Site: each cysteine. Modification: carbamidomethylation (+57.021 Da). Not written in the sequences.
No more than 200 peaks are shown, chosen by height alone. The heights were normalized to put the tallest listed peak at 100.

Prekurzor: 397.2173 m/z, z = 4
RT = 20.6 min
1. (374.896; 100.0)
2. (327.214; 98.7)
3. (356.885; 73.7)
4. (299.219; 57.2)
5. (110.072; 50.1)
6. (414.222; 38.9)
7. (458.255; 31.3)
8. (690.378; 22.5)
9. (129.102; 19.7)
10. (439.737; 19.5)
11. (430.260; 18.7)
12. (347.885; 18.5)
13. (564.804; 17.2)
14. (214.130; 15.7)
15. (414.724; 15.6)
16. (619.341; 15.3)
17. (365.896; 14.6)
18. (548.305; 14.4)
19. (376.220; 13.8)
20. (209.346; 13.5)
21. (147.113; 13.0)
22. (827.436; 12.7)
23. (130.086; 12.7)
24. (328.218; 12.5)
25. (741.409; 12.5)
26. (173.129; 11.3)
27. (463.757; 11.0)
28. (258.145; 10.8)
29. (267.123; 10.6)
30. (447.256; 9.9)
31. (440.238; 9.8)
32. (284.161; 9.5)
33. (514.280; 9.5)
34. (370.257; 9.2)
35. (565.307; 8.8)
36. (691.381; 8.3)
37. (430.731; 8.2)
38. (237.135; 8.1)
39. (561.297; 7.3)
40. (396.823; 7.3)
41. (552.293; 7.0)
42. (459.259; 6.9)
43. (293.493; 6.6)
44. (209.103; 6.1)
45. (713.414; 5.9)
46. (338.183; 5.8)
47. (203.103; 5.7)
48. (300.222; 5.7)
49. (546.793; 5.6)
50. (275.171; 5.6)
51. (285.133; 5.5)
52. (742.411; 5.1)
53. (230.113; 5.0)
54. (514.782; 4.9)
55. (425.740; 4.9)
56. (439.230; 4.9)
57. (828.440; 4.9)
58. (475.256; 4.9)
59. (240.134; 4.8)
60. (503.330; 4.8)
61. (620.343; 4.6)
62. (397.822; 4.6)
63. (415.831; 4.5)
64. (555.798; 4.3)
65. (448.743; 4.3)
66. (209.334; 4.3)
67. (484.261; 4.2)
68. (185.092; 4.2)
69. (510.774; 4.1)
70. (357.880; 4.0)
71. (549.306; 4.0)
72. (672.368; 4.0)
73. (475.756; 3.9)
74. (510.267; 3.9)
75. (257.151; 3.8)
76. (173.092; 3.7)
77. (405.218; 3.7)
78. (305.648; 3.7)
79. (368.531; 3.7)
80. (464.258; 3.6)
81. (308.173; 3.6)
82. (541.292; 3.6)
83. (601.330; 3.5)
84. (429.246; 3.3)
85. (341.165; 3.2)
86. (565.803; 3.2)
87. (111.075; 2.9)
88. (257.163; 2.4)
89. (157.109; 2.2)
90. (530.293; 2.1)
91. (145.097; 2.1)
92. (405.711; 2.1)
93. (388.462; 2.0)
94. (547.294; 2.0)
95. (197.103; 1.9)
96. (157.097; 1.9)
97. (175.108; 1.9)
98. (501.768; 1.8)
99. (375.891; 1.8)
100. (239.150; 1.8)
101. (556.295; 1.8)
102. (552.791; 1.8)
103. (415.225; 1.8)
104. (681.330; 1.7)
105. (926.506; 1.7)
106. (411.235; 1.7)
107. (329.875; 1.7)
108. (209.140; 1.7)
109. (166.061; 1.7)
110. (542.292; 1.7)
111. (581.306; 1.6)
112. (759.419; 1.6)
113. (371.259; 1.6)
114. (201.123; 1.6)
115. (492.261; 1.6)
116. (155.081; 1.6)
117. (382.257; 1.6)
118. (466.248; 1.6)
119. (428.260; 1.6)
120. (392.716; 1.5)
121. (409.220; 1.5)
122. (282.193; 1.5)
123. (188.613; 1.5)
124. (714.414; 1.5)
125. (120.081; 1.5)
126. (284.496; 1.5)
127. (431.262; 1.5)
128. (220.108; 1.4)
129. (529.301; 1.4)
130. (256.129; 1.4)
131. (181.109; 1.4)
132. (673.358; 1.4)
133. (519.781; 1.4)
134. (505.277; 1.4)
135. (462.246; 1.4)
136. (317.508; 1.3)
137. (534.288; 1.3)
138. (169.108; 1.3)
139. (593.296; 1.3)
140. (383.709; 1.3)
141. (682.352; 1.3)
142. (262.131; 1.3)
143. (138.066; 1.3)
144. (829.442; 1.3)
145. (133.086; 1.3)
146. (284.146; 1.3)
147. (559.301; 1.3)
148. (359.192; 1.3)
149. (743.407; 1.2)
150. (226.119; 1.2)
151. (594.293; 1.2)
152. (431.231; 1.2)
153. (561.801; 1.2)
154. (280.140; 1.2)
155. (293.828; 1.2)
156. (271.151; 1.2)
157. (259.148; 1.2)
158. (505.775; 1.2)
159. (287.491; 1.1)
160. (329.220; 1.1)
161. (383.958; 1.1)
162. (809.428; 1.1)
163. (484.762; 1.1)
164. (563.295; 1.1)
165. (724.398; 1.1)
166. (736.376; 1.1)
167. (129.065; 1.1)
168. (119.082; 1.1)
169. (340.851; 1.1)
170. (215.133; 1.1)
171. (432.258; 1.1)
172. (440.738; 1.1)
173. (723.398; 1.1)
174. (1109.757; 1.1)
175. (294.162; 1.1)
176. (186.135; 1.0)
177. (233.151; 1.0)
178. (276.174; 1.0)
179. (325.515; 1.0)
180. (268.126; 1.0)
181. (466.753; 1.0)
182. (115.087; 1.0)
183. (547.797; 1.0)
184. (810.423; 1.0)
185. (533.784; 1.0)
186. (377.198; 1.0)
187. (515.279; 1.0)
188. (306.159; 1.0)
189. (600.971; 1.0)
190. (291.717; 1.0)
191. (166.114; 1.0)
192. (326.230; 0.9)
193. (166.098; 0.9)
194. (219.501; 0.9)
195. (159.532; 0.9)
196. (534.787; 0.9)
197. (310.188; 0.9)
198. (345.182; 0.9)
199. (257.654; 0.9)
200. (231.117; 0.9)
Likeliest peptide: RGLMTTVHAATATQK
Estimated probability: 99%
Close rivals: none
Modifications: none | Chemical formula: C66H116N22O21S | Intensity explained: 64% | Source protein: Glyceraldehyde-3-phosphate dehydrogenase (gapA, Q0K700) | Location: 171-185 | Protein's organism: Cupriavidus necator
Peak identities: 110.072 is imm(H), 111.075 is imm(H) 13C, 129.102 is y1-H2O+, 130.086 is y1-NH3+, 145.097 is int AT-CO, 147.113 is y1+, 155.081 is int AT-H2O, 173.092 is int AT, 173.129 is int TV-CO, 175.108 is int TT-CO, 181.109 is int HA-CO, 185.092 is int TT-H2O, 186.135 is a2+, 188.613 is y3++, 197.103 is b2-NH3+, 201.123 is int TV, 203.103 is int TT, 209.103 is int HA, 209.140 is int VH-CO, 214.130 is b2+, 215.133 is b2+ 13C, 230.113 is int TQ, 231.117 is int TQ 13C, 237.135 is int VH, 257.163 is y2-H2O+, 258.145 is y2-NH3+, 259.148 is y2-NH3+ 13C, 271.151 is b5-H2O++, 275.171 is y2+, 276.174 is y2+ 13C, 280.140 is int HAA, 299.219 is a3+, 300.222 is a3+ 13C, 308.173 is int VHA, 310.188 is b3-NH3+, 327.214 is b3+, 328.218 is b3+ 13C, 329.220 is b3+ 13C2, 338.183 is int TVH, 359.192 is y3-NH3+, 376.220 is y3+, 392.716 is precursor-H2O++++, 405.218 is y8-H2O++, 405.711 is y8-NH3++, 409.220 is int TVHA, 414.222 is y8++, 414.724 is y8++ 13C, 415.225 is y8++ 13C2, 429.246 is y4-H2O+, 430.260 is a4+, 431.262 is a4+ 13C, 439.230 is int TTVH, 439.737 is b8-H2O++, 440.238 is b8-H2O++ 13C, 440.738 is b8-H2O++ 13C2, 447.256 is y4+, 448.743 is b8++, 458.255 is b4+, 459.259 is b4+ 13C, 463.757 is y9++, 464.258 is y9++ 13C, 475.256 is b9-H2O++, 475.756 is b9-H2O++ 13C, 484.261 is b9++, 484.762 is b9++ 13C, 505.277 is y10-H2O++, 505.775 is y10-H2O++ 13C, 510.774 is b10-H2O++, 514.280 is y10++, 514.782 is y10++ 13C, 515.279 is y10++ 13C2, 519.781 is b10++, 530.293 is y5-H2O+, 541.292 is b5-H2O+, 542.292 is b5-H2O+ 13C, 548.305 is y5+, 549.306 is y5+ 13C, 555.798 is y11-H2O++, 556.295 is y11-H2O++ 13C, 559.301 is b5+, 561.297 is b11-H2O++, 561.801 is b11-H2O++ 13C, 564.804 is y11++, 565.307 is y11++ 13C, 601.330 is y6-H2O+, 619.341 is y6+, 620.343 is y6+ 13C, 672.368 is y7-H2O+, 673.358 is y7-NH3+, 690.378 is y7+, 691.381 is y7+ 13C, 741.409 is b7-H2O+, 742.411 is b7-H2O+ 13C, 759.419 is b7+, 809.428 is y8-H2O+, 827.436 is y8+, 828.440 is y8+ 13C, 829.442 is y8+ 13C2, 926.506 is y9+

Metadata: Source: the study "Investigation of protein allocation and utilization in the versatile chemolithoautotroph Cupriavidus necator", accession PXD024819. Source species: Cupriavidus necator H16. Experimental condition: strain: H16 (DSM 428); genome: GCA_000009285.2; material: whole cells; setting: chemostat steady state; medium: minimal medium, ammonium limitation (fructose carbon source); dilution rate: 0.20 per hour. Digestion was done with trypsin. Acquired on Q Exactive HF with HCD.